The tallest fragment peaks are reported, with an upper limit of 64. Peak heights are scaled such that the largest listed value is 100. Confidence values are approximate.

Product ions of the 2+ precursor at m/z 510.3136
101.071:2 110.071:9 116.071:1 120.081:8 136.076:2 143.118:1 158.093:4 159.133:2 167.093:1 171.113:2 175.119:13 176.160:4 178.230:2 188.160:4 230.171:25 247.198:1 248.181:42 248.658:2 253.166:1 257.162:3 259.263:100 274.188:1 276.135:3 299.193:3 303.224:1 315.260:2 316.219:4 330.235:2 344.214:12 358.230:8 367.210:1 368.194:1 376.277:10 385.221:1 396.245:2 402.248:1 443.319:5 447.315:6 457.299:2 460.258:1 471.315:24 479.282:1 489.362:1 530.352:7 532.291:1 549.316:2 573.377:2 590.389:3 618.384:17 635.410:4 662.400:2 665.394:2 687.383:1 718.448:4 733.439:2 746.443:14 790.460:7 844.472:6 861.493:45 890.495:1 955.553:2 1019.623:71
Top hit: (tmt)-GAIFQVR - confident
Mods: a TMT 6/10/11-plex tag on the N-terminus | Molecular formula: C44[13C]4H79N12[15N]O11 | Precursor error: -0.0 ppm | Explained intensity: 42% | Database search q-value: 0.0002 | Protein: Uncharacterized HTH-type transcriptional regulator YydK (yydK, Q45591) | Protein's organism: Bacillus subtilis | Observed mass: 1018.613 Da | Order not fixed by the main ion series: none
Interpreted peaks:
imm. Q	101.071
imm. F	120.081
y_1-NH3	158.093
y_1	175.119
whole tag	230.171
y_2-NH3	257.162
y_2	274.188
a_2	330.235
b_2	358.230
y_3-NH3	385.221
y_3	402.248
a_3	443.319
int. AIFQ	460.258
b_3	471.315
y_4-NH3	532.291
y_4	549.316
a_4	590.389
b_4	618.384
y_5	662.400
a_5	718.448
y_6	733.439
b_5	746.443
prec	1019.623

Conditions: Source species: Bacillus subtilis PY79. The sample: strain: PY79; material: mature spores; extract: high pH reversed-phase peptide fraction; fraction: 7. Digestion of the proteins employed trypsin. MS used: Orbitrap Fusion.